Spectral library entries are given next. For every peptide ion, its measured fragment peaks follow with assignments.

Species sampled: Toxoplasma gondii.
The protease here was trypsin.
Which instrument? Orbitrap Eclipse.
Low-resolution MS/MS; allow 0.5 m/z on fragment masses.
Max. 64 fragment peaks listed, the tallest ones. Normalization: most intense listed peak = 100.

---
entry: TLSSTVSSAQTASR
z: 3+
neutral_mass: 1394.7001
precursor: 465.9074
ms2:
  101.1: 10
  110.0: 6
  120.1: 9
  129.1: 32
  130.1: 9
  143.1: 7
  147.1: 7
  158.1: 7
  173.1: 17
  175.1: 28  # y1
  183.1: 58
  184.1: 7
  187.1: 49  # a2
  188.1: 8
  201.1: 10
  211.2: 7
  215.2: 14  # b2
  258.1: 14
  262.1: 8  # y2
  270.2: 10
  272.4: 12
  299.9: 7
  333.2: 17  # y3
  341.2: 7
  357.2: 7
  359.2: 21
  361.2: 9
  408.6: 7
  432.3: 8
  434.4: 31  # y4
  435.3: 10  # y4+i
  454.2: 9
  456.4: 7
  457.3: 9
  458.2: 22
  472.2: 6  # b5-H2O
  527.3: 8
  544.4: 10  # y5-H2O
  545.3: 6
  553.5: 7
  562.4: 23  # y5
  563.4: 6  # y5+i
  571.5: 6  # b6-H2O
  573.4: 23
  602.4: 16  # b13-H2O^2
  626.5: 7
  633.4: 12  # y6
  644.4: 18
  663.2: 9
  673.4: 6
  702.4: 8  # y7-H2O
  703.5: 9
  704.2: 6
  720.4: 100  # y7
  721.4: 42  # y7+i
  722.4: 6
  730.5: 14
  731.4: 12
  771.5: 8
  789.5: 11
  807.6: 17  # y8
  808.5: 9  # y8+i
  833.5: 32
  834.5: 14
Match confidence: 99%